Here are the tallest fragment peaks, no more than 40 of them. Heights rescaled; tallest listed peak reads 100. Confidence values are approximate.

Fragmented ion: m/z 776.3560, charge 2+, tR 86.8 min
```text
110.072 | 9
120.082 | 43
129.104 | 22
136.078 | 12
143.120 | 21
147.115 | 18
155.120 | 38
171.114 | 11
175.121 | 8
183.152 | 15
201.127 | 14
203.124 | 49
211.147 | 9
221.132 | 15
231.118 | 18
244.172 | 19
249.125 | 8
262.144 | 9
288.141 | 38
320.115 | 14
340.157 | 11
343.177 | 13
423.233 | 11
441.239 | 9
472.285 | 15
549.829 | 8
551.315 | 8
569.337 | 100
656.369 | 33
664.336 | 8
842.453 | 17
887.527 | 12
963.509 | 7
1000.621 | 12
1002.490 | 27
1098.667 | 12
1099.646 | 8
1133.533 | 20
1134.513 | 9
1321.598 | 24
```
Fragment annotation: 147.115 is y1 +K; 262.144 is y2 +D; 472.285 is y4 +PL; 569.337 is y5 +P; 656.369 is y6 +S; 842.453 is y7 +W; 1002.490 is y8 +C(cam); 1133.533 is y9 +M; 1321.598 is y11 +GM; 231.118 is b2 +VM; 288.141 is b3 +G; 129.104 is y1-H2O; 551.315 is y5-H2O; 203.124 is a2; 183.152 is internal-PL-CO; 211.147 is internal-PL; 320.115 is internal-MGM; 423.233 is internal-PPLD
Best match: VMGMMC(cam)WSPPLDK (0.99)
Calculated mass: 1550.6754 Da; Matched intensity: 59%; Bond coverage: 10 of 12; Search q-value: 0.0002; From protein: Glutaminase kidney isoform, mitochondrial (GLS, O94925); Observed mass: 1550.697 Da

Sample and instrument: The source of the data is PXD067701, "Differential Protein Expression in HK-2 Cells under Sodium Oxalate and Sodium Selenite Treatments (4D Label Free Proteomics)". This sample is of Homo sapiens origin. Sample conditions: strain: HK-2; material: cells; treatment: sodium oxalate. The protein sample was treated with trypsin for digestion. Run on Q Exactive, fragmented with HCD.